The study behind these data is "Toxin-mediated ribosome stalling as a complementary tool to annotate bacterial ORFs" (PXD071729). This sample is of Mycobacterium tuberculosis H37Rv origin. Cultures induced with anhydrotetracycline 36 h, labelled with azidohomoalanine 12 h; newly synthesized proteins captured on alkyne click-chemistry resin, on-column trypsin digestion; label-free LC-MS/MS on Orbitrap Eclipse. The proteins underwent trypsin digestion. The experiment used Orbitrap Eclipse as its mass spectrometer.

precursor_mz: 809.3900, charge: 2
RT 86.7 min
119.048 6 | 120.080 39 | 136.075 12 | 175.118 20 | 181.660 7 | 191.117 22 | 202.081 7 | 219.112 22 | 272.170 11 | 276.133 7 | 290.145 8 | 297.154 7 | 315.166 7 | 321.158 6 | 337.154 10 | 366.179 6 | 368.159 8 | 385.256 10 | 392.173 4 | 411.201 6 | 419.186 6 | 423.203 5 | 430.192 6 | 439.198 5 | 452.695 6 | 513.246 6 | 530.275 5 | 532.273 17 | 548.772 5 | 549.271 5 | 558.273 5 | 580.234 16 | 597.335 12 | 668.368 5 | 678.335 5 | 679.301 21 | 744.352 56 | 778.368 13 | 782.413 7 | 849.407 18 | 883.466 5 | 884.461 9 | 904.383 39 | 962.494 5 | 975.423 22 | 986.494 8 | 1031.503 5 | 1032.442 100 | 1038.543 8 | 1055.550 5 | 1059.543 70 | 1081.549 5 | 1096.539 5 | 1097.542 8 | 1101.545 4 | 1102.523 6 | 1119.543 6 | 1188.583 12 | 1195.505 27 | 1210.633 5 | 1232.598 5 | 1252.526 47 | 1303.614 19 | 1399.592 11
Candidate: NSLDEPIAVVGMGC[+57.0215]R - 0.99
Modified residues: carbamidomethylation on C14
Molecular formula: C66H112N20O23S2
Calculated monoisotopic mass: 1616.7651 Da
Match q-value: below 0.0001
Source protein: Phenolphthiocerol/phthiocerol polyketide synthase subunit A (ppsA, P9WQE7)
Protein positions: 98-112
Organism: Mycobacterium tuberculosis
Observed mass: 1616.765 Da
Annotated peaks: y1 = 175.12 | b2 = 202.08 | b3-18 = 297.15 | b3 = 315.17 | y3 = 392.17 | b4 = 430.19 | y10^2 = 530.28 | y5 = 580.23 | y6 = 679.30 | y7 = 778.37 | y8 = 849.41 | y9 = 962.49 | b10 = 1038.54 | y10 = 1059.54 | y11 = 1188.58 | y12 = 1303.61
Probably co-isolated: FAFGYGAC[+57.0215]PDLEDR (2+, m/z 809.35): b2 = 219.11 | y2 = 290.15 | b3 = 366.18 | y3 = 419.19 | b4 = 423.20 | y4 = 532.27 | y6 = 744.35 | y7 = 904.38 | y8 = 975.42 | y9 = 1032.44 | y10 = 1195.51 | y11 = 1252.53 | y12 = 1399.59